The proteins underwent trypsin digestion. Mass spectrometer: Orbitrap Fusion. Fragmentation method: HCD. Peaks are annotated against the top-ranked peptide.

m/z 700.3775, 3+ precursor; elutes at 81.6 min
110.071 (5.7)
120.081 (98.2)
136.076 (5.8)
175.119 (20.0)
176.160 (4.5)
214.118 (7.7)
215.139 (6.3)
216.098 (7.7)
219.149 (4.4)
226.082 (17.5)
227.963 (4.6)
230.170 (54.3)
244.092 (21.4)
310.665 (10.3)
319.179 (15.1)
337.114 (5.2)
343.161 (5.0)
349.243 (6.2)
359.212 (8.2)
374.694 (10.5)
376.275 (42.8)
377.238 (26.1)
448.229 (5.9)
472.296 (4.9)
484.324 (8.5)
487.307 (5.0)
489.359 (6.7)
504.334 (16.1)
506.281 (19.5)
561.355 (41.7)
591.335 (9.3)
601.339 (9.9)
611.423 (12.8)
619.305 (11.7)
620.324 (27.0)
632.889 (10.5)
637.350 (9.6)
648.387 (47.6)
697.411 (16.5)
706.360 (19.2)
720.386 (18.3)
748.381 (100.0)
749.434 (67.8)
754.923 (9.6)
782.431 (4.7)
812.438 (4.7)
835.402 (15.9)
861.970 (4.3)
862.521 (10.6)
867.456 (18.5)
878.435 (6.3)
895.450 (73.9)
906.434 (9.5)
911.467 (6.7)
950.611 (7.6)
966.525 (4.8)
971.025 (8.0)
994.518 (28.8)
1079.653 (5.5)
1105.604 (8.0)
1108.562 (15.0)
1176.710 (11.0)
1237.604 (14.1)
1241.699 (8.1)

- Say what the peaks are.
  - 376.28: y1
- 504.33: y2
- 561.36: y3
- 648.39: y4
- 749.43: y5
- 862.52: y6
- 1105.60: y8
- 377.24: b1
- 506.28: b2
- 620.32: b3
- 748.38: b4
- 895.45: b5
- 994.52: b6
- 1108.56: b7
- 1237.60: b8
- 487.31: y2-NH3
- 349.24: a1
- 720.39: a4
- 867.46: a5
- 966.53: a6
- 214.12: int VN
- 215.14: int IT
- 216.10: int EN-CO
- 226.08: int EN-H2O
- 244.09: int EN
- 343.16: int VNE
- 120.08: imm. F
- 230.17: intact tag

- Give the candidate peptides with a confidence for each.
  (+229.16)-FENQFVNEITSGQK(+229.16) (99%)

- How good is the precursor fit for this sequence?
  Theory gives m/z 700.3773; the error is then +0.3 ppm.